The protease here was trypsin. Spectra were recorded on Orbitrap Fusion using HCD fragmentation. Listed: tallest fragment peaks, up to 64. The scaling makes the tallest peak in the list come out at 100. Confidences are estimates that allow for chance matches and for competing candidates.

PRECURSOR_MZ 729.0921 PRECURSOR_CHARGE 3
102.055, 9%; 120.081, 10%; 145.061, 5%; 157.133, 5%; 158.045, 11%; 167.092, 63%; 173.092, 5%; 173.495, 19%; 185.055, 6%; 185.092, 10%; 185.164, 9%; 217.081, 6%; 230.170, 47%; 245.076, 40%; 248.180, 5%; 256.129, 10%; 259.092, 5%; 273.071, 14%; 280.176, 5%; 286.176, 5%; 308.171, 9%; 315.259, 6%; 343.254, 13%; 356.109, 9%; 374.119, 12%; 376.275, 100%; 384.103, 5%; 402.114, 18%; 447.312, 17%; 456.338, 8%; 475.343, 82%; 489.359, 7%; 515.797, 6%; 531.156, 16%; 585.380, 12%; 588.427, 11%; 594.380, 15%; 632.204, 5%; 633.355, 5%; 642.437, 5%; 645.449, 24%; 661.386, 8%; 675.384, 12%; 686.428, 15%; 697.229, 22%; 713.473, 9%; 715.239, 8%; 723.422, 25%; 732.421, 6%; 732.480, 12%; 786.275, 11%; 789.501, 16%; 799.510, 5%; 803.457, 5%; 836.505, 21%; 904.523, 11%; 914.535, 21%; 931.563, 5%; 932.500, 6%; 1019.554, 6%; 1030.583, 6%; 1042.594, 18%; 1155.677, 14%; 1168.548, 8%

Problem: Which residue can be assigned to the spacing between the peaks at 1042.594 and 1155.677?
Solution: Here the gap is 113.083, a match for leucine or isoleucine (L/I) with its residue mass of 113.084.

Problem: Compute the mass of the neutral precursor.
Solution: The value is 2184.254 Da, the product of (m/z − 1.00728) and 3.

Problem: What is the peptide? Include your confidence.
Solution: (tmt)-LLETIDQLH(cam)LEFAK(tmt)
Estimated confidence: fairly high, 90%
Runners-up: nothing close

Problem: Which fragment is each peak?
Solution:
376.275 → y1
447.312 → y2
594.380 → y3
723.422 → y4
836.505 → y5
1030.583 → y6
515.797 → y6^2
343.254 → b1
456.338 → b2
585.380 → b3
686.428 → b4
799.510 → b5
914.535 → b6
1042.594 → b7
1155.677 → b8
675.384 → b9^2
315.259 → a1
102.055 → immonium E
120.081 → immonium F
230.170 → whole tag

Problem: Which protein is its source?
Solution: Actinin alpha 2 (ACTN2, A0A8D1QD64), residues 510 to 523.

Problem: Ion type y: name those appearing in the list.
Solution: y1, y2, y3, y4, y5 and y6.

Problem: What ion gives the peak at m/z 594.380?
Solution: That peak, m/z 594.380, is y3: the last 3 residues (FAK), charge 1+.

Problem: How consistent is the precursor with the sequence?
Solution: theoretical_mz=729.0926; error=-0.7 ppm.